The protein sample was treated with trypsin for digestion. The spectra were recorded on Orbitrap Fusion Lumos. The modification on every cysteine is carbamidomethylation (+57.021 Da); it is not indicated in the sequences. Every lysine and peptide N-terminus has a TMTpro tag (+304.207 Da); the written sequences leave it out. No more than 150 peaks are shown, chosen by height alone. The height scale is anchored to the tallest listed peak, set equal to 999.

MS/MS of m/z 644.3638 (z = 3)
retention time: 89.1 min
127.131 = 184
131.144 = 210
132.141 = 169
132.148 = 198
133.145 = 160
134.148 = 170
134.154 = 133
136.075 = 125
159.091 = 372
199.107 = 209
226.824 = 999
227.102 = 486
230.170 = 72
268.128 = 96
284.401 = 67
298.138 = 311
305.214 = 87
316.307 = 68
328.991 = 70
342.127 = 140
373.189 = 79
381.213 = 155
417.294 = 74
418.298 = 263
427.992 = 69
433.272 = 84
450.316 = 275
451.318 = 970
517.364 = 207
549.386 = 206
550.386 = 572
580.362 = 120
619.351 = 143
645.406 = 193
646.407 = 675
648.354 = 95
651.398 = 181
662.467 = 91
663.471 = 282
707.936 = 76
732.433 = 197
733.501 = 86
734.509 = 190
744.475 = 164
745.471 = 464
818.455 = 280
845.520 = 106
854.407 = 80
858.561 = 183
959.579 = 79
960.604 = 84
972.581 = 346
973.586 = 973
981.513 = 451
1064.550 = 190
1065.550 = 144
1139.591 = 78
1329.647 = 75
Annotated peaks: 451.318 [y1] | 981.513 [b6] | 159.091 [imm(W)] | 818.455 [b5] | 418.298 [b1] | 131.144 [reporter] | 132.148 [reporter] | 127.131 [reporter] | 651.398 [y3] | 134.148 [reporter] | 132.141 [reporter] | 133.145 [reporter] | 134.154 [reporter] | 136.075 [imm(Y)] | 580.362 [y2] | 648.354 [b3] | 305.214 [whole tag]
Match: IDDLGYWLAEK
P(correct): 99%
Theoretical neutral mass: 1930.0697 Da | Bond coverage: 7 of 10 | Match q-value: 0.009 | Order not shown by the fragments: L4-G5, W7-L8
Probable second peptide in the scan: IVEVLDPEALVK, charge 3, m/z 645.07; its peaks: 517.364 [b2] | 550.386 [y2] | 646.407 [b3] | 663.471 [y3] | 734.509 [y4] | 745.471 [b4] | 858.561 [b5] | 960.604 [y6] | 973.586 [b6]